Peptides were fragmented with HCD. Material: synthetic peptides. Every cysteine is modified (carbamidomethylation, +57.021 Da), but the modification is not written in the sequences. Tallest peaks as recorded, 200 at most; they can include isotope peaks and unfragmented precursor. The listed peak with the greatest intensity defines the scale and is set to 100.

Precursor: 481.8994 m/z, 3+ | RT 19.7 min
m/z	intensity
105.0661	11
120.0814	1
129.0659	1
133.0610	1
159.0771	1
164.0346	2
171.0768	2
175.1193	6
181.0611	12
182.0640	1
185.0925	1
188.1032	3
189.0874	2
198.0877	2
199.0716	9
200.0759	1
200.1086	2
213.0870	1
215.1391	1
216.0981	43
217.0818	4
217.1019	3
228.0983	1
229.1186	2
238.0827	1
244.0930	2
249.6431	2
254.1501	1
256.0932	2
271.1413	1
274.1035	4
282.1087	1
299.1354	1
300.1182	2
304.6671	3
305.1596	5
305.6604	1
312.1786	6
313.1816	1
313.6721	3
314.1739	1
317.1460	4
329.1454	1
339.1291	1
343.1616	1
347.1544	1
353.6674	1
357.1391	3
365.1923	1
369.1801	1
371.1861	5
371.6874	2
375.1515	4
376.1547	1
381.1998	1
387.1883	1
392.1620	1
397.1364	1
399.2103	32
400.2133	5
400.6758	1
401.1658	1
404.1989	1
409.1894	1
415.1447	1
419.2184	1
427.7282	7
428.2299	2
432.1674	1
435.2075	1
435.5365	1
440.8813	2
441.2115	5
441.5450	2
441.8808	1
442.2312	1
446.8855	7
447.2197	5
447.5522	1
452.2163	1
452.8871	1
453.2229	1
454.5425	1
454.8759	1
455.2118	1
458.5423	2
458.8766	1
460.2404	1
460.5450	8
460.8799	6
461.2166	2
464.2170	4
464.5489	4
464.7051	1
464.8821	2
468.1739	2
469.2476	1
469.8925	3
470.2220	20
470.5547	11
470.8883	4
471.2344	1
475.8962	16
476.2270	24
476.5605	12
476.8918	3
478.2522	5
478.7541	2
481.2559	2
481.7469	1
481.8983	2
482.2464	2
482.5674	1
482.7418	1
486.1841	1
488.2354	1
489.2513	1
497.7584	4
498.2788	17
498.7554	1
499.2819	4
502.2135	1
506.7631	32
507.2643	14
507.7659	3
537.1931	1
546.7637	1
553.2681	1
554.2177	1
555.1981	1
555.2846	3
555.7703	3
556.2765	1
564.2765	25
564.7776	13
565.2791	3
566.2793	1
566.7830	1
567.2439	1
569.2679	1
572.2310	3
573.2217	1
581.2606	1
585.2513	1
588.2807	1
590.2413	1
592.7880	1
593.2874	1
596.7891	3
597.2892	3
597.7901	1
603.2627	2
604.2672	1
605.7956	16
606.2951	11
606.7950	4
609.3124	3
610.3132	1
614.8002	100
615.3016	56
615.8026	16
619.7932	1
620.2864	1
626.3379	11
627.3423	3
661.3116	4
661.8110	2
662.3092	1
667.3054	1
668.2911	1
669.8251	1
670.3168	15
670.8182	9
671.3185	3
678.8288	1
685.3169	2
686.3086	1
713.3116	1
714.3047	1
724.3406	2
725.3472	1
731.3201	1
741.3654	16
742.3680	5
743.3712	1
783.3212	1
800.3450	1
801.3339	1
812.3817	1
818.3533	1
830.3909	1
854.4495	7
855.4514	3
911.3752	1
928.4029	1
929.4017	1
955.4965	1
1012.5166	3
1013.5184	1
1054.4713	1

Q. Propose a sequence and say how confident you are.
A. {"SQTDGTLDQVSHR": 0.99}

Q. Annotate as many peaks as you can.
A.
- GT internal, 159.0771
- y1, 175.1193
- a2, 188.1032
- TD-28 internal, 189.0874
- b2-18, 198.0877
- b2-17, 199.0716
- b2-17 iso1, 200.0759
- y3^2, 200.1086
- TL internal, 215.1391
- b2, 216.0981
- TD internal, 217.0818
- b2 iso1, 217.1019
- LD internal, 229.1186
- DQ internal, 244.0930
- y4^2, 249.6431
- TDG-18 internal, 256.0932
- TDG internal, 274.1035
- b3-18, 299.1354
- b3-17, 300.1182
- y5-18^2, 304.6671
- y5-17^2, 305.1596
- y5-17^2 iso1, 305.6604
- y2, 312.1786
- y2 iso1, 313.1816
- y5^2, 313.6721
- y5^2 iso1, 314.1739
- b3, 317.1460
- DQV internal, 343.1616
- y6^2, 371.1861
- y6^2 iso1, 371.6874
- TDGT internal, 375.1515
- TDGT internal iso1, 376.1547
- y3-18, 381.1998
- DGTL internal, 387.1883
- y3, 399.2103
- y3 iso1, 400.2133
- b4-17, 415.1447
- y7-17^2, 419.2184
- y7^2, 427.7282
- y7^2 iso1, 428.2299
- y12^3, 452.8871
- y12^3 iso1, 453.2229
- y8-18^2, 469.2476
- precursor-18^3, 475.8962
- precursor-17^3, 476.2270
- precursor-17^3 iso1, 476.5605
- precursor-17^3 iso2, 476.8918
- y8^2, 478.2522
- y8^2 iso1, 478.7541
- precursor^3, 481.8983
- y9-18^2, 497.7584
- y4, 498.2788
- y4 iso1, 499.2819
- y9^2, 506.7631
- y9^2 iso1, 507.2643
- y9^2 iso2, 507.7659
- y10^2, 564.2765
- y10^2 iso1, 564.7776
- y10^2 iso2, 565.2791
- b6-18, 572.2310
- b6-17, 573.2217
- b6, 590.2413
- y11-18^2, 605.7956
- y11-18^2 iso1, 606.2951
- y11-18^2 iso2, 606.7950
- y5-17, 609.3124
- y5-17 iso1, 610.3132
- y11^2, 614.8002
- y11^2 iso1, 615.3016
- y11^2 iso2, 615.8026
- y5, 626.3379
- y5 iso1, 627.3423
- y12-18^2, 669.8251
- y12-17^2, 670.3168
- y12-17^2 iso1, 670.8182
- y12-17^2 iso2, 671.3185
- y12^2, 678.8288
- b7-18, 685.3169
- y6-17, 724.3406
- y6-17 iso1, 725.3472
- y6, 741.3654
- y6 iso1, 742.3680
- y6 iso2, 743.3712
- b8-18, 800.3450
- b8-17, 801.3339
- b8, 818.3533
- y7, 854.4495
- y7 iso1, 855.4514
- b9-18, 928.4029
- b9-18 iso1, 929.4017
- y8, 955.4965
- y9, 1012.5166
- y9 iso1, 1013.5184